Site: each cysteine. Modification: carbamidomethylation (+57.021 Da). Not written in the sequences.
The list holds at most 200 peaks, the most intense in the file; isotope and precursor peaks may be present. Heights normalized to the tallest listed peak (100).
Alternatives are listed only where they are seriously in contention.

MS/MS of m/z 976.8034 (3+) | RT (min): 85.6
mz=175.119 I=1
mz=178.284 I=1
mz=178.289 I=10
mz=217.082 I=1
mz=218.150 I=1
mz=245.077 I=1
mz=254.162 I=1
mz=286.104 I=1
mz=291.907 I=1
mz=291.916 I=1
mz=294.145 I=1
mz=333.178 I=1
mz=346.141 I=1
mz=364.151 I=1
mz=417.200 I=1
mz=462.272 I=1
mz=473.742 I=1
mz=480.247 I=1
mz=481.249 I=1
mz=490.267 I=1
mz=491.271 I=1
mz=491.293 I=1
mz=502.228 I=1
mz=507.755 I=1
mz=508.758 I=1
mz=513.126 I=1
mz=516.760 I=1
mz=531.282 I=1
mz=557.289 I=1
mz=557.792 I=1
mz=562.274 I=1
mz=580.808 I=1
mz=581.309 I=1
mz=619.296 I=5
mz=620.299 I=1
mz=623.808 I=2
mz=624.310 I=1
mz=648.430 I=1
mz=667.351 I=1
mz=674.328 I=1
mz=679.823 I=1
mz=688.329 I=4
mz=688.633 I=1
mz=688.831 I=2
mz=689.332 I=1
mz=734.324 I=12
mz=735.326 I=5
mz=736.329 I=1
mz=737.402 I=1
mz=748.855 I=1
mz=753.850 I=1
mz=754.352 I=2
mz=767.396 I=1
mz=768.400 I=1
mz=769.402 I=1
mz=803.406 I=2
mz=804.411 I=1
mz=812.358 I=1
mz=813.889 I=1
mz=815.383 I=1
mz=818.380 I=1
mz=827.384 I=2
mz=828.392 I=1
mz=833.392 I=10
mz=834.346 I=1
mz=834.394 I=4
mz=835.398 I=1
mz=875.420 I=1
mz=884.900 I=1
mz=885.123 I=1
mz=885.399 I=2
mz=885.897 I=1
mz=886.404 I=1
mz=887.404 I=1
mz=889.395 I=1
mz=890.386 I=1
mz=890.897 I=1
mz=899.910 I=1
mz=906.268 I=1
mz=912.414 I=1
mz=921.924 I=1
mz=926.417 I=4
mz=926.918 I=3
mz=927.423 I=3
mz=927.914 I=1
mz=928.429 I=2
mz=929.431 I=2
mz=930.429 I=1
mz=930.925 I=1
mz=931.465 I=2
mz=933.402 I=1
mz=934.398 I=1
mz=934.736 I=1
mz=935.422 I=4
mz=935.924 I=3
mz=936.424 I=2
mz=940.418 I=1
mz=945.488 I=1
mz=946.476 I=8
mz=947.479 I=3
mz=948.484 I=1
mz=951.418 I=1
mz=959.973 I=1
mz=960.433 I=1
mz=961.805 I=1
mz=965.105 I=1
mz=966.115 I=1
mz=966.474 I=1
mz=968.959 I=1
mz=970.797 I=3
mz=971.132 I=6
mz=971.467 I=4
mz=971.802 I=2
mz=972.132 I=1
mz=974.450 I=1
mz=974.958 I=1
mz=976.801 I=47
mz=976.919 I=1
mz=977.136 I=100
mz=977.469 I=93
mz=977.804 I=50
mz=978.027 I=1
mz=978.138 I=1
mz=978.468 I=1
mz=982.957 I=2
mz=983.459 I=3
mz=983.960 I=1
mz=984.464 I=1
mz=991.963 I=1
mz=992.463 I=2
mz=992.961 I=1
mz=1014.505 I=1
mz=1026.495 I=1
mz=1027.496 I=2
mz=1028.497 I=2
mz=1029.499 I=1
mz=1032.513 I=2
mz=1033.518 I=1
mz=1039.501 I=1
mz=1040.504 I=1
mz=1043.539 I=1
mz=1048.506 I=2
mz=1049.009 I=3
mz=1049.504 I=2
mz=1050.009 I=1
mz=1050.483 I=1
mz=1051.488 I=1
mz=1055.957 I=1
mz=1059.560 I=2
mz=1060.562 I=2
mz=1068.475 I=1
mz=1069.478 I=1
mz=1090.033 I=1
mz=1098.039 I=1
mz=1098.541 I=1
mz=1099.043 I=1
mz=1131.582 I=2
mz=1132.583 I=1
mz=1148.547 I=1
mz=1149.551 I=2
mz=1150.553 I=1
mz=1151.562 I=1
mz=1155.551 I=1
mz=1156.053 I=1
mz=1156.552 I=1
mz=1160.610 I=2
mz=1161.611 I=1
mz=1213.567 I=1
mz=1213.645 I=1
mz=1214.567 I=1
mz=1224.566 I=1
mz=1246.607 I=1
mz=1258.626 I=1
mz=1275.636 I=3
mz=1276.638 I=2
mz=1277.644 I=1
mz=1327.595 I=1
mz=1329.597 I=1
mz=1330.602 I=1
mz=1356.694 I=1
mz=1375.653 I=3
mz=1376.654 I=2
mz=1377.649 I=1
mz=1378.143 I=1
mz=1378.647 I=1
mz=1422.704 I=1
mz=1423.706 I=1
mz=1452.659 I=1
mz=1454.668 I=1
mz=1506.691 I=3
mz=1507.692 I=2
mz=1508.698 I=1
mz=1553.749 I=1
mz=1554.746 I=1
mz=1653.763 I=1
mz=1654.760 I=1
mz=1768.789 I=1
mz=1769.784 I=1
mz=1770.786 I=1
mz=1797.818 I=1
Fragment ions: 175.119 is y1 +R; 562.274 is y4 +SYH; 619.296 is y5 +G; 734.324 is y6 +N(deam); 833.392 is y7 +V; 417.200 is y7²⁺; 946.476 is y8 +L; 473.742 is y8²⁺; 1059.560 is y9 +L; 1160.610 is y10 +T; 580.808 is y10²⁺; 1275.636 is y11 +D; 1422.704 is y12 +F; 1553.749 is y13 +M; 1797.818 is y15 +DE; 254.162 is b2 +RP; 803.406 is b7; 931.465 is b8 +Q; 1032.513 is b9 +T; 516.760 is b9²⁺; 1131.582 is b10 +V; 1246.607 is b11 +D; 623.808 is b11²⁺; 1375.653 is b12 +E; 688.329 is b12²⁺; 1506.691 is b13 +M; 753.850 is b13²⁺; 1653.763 is b14 +F; 827.384 is b14²⁺; 1768.789 is b15 +D; 884.900 is b15²⁺; 935.422 is b16²⁺ +T; 991.963 is b17²⁺ +L; 1048.506 is b18²⁺ +L; 1098.039 is b19²⁺ +V; 1155.551 is b20²⁺ +N(deam); 815.383 is y7-H2O; 1329.597 is y23-NH3²⁺; 557.289 is b5-H2O; 1014.505 is b9-H2O; 507.755 is b9-H2O²⁺; 679.823 is b12-NH3²⁺; 818.380 is b14-H2O²⁺; 926.417 is b16-H2O²⁺; 982.957 is b17-H2O²⁺; 1039.501 is b18-H2O²⁺; 970.797 is parent-H2O³⁺; 976.801 is parent³⁺; 217.082 is internal DT; 245.077 is internal DE; 346.141 is internal FDT-H2O; 364.151 is internal FDT; 581.309 is y10²⁺ M+1; 620.299 is y5 M+1; 624.310 is b11²⁺ M+1; 688.831 is b12²⁺ M+1; 689.332 is b12²⁺ M+2; 735.326 is y6 M+1; 736.329 is y6 M+2; 754.352 is b13²⁺ M+1; 804.411 is b7 M+1; 834.394 is y7 M+1; 835.398 is y7 M+2; 885.399 is b15²⁺ M+1; 885.897 is b15²⁺ M+2; 886.404 is b15²⁺ M+3; 926.918 is b16-H2O²⁺ M+1; 927.423 is b16-H2O²⁺ M+2; 935.924 is b16²⁺ M+1; 936.424 is b16²⁺ M+2; 947.479 is y8 M+1; 948.484 is y8 M+2; 971.132 is parent-H2O³⁺ M+1; 971.467 is parent-H2O³⁺ M+2; 971.802 is parent-H2O³⁺ M+3; 977.136 is parent³⁺ M+1; 977.469 is parent³⁺ M+2; 977.804 is parent³⁺ M+3; 983.459 is b17-H2O²⁺ M+1; 983.960 is b17-H2O²⁺ M+2; 984.464 is b17-H2O²⁺ M+3; 992.463 is b17²⁺ M+1; 992.961 is b17²⁺ M+2; 1033.518 is b9 M+1; 1049.009 is b18²⁺ M+1; 1049.504 is b18²⁺ M+2; 1050.009 is b18²⁺ M+3; 1060.562 is y9 M+1; 1098.541 is b19²⁺ M+1; 1099.043 is b19²⁺ M+2; 1132.583 is b10 M+1; 1156.053 is b20²⁺ M+1; 1156.552 is b20²⁺ M+2; 1161.611 is y10 M+1; 1276.638 is y11 M+1; 1277.644 is y11 M+2; 1376.654 is b12 M+1; 1377.649 is b12 M+2; 1378.647 is b12 M+3; 1423.706 is y12 M+1; 1507.692 is b13 M+1; 1508.698 is b13 M+2; 1554.746 is y13 M+1; 1654.760 is b14 M+1; 1769.784 is b15 M+1; 1770.786 is b15 M+2
Call: RPFSSLDQTVDEMFDTLLVN(deam)GSYHR 90%; else PRFSSLDQTVDEMFDTLLVN(deam)GSYHR 5%
The peaks leave doubt about the order of one residue pair.
Modified residues: deamidation on N20
Chemical formula: C128H194N34O43S
Theoretical neutral mass: 2927.3760 Da
Share of listed intensity explained: 85%
Bond coverage: 17 of 24
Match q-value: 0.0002
From protein: PEP-dependent dihydroxyacetone kinase, dihydroxyacetone-binding subunit DhaK (dhaK, P76015)

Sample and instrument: organism=Escherichia coli. Whole-cell cross-linking of E. coli, RpoB pull-down, digestion, peptide size-exclusion chromatography fractionation; LC-MS/MS on Orbitrap Fusion Lumos. The sample: fraction: peptide SEC fraction 7. Proteolytic enzyme: trypsin. Mass spectrometer: Orbitrap Fusion Lumos. Fragmentation method: HCD.